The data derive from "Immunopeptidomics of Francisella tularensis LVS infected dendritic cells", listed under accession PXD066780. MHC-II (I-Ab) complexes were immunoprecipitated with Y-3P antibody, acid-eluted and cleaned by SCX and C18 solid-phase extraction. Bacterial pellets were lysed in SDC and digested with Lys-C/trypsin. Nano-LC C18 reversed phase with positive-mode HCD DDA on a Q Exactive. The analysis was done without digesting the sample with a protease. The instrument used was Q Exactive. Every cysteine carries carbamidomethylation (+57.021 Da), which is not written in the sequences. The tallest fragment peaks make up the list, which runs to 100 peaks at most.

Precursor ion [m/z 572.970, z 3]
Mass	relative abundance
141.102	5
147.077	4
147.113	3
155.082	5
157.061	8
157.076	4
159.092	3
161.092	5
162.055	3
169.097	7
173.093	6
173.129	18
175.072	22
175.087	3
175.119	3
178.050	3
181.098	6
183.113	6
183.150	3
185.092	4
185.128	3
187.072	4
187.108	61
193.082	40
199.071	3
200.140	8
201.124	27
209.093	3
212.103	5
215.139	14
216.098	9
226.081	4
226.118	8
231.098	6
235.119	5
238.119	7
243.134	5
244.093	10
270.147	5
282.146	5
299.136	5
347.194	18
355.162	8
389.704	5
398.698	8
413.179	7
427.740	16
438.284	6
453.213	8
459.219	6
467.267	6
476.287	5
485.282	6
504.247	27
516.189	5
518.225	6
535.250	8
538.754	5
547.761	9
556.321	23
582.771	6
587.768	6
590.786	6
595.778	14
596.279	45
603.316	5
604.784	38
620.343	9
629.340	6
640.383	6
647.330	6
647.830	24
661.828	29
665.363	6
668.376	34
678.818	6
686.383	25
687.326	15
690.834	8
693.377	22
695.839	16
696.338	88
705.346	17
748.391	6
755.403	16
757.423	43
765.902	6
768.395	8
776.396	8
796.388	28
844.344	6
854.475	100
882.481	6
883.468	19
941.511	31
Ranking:
1) NEKYLQSPALRTEPA - confident
Theoretical neutral mass: 1715.8842 Da | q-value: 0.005 | Residues the ladder does not order: N1-E2, K3-Y4, L5-Q6, L10-E13, P14-A15
Interpreted peaks:
854.475 → y_8
187.108 → y_2
757.423 → y_7
668.376 → y_6-H2O
941.511 → y_9
686.383 → y_6
427.740 → y_8 2+
244.093 → b_2
216.098 → a_2
355.162 → b_3-NH3
776.396 → b_6
535.250 → b_4
169.097 → y_2-H2O
518.225 → b_4-NH3
438.284 → internal-PALR
765.902 → b_13 2+
226.081 → b_2-H2O